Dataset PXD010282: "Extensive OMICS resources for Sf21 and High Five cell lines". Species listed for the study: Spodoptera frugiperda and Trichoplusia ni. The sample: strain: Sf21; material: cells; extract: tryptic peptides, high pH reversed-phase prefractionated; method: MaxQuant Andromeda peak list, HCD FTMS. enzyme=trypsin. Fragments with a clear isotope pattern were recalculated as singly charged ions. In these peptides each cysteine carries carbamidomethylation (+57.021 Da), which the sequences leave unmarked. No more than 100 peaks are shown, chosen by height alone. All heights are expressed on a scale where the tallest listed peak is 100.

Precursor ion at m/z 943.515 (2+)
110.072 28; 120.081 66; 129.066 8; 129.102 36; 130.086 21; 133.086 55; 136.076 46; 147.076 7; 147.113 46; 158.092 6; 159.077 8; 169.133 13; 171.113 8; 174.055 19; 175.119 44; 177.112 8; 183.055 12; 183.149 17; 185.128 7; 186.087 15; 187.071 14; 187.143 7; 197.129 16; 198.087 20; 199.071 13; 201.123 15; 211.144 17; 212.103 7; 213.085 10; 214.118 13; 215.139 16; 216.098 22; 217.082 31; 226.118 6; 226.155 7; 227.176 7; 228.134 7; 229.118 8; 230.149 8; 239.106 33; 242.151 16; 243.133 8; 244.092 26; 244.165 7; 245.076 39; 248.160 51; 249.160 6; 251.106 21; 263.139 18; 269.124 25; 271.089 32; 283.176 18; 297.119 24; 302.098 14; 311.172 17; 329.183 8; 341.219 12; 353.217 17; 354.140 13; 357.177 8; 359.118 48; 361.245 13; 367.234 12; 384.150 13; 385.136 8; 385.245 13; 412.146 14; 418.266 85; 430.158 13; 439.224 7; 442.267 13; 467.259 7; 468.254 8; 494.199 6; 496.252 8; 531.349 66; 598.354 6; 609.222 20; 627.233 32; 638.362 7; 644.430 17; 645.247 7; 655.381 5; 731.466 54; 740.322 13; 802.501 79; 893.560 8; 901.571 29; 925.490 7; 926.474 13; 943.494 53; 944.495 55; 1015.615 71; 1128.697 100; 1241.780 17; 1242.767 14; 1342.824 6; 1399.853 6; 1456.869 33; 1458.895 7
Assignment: DEGGAGGTILNVASILGLTK
ID confidence: 0.99
Modified residues: none | Molecular formula: C81H140N22O29 | Explained intensity: 57% | Bonds covered: 18 of 19 | Measured neutral mass: 1885.015 Da
Ions assigned:
m/z 147.113: y1
m/z 248.160: y2
m/z 361.245: y3
m/z 418.266: y4
m/z 531.349: y5
m/z 644.430: y6
m/z 731.466: y7
m/z 802.501: y8
m/z 901.571: y9
m/z 1015.615: y10
m/z 1128.697: y11
m/z 1241.780: y12
m/z 1342.824: y13
m/z 1399.853: y14
m/z 1456.869: y15
m/z 245.076: b2
m/z 302.098: b3
m/z 359.118: b4
m/z 430.158: b5
m/z 645.247: b8
m/z 129.102: y1-H2O
m/z 130.086: y1-NH3
m/z 230.149: y2-H2O
m/z 412.146: b5-H2O
m/z 627.233: b8-H2O
m/z 740.322: b9-H2O
m/z 217.082: a2
m/z 129.066: internal GA
m/z 159.077: internal GT
m/z 171.113: internal VA
m/z 186.087: internal GGA
m/z 187.071: internal EG
m/z 187.143: internal TI-CO
m/z 197.129: internal TI-H2O
m/z 198.087: internal GGT-H2O
m/z 201.123: internal SI
m/z 214.118: internal NV
m/z 215.139: internal TI
m/z 216.098: internal GGT
m/z 227.176: internal IL
m/z 228.134: internal LN
m/z 244.092: internal EGG
m/z 329.183: internal GGTI
m/z 341.219: internal ILN
m/z 385.245: internal GTIL
m/z 442.267: internal TILN